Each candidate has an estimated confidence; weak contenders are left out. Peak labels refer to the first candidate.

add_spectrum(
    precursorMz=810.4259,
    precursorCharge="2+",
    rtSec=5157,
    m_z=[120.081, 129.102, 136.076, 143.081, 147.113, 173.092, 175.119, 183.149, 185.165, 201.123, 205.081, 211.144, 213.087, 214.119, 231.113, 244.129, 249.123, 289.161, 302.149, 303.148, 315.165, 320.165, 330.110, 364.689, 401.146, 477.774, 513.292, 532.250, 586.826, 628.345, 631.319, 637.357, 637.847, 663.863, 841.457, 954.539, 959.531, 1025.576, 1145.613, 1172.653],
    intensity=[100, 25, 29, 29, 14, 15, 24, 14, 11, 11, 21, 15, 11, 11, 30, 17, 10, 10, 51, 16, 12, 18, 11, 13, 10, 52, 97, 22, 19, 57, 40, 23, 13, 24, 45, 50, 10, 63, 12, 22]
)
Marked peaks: 205.081: y2; 532.250: b4; 631.319: b5; 841.457: b7; 954.539: b8; 477.774: b8 2+; 1025.576: b9; 513.292: b9 2+; 1172.653: b10; 586.826: b10 2+; 303.148: b2-NH3; 628.345: b11-H2O 2+; 663.863: b12-H2O 2+; 143.081: internal-AA; 173.092: internal-TA; 183.149: internal-PI-CO; 211.144: internal-PI; 213.087: internal-PD; 214.119: internal-AAA; 231.113: internal-FT-H2O; 244.129: internal-TAA; 249.123: internal-FT; 315.165: internal-TAAA; 120.081: immonium F; 136.076: immonium Y
Putative peptide: YRPDVPILAFTAAAD (confidence 99%)
Formula: C75H114N18O22
Matched intensity: 76%
Backbone bonds with an ion: 7 of 14
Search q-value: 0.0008
Organism: Ectocarpus siliculosus
Specificity: one end was not made by the enzyme
Residues the ladder does not order: Y1-D4, P6-I7, T11-A13, A14-D15

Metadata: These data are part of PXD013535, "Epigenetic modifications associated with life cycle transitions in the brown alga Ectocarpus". Sample organism: Ectocarpus siliculosus. Sample conditions: strain: Ec32; material: histones from isolated nuclei; extract: acid-extracted histones, SDS-PAGE gel band, protease digest. The digesting enzyme was trypsin. Fragment spectra were generated by HCD and measured on Q Exactive HF-X.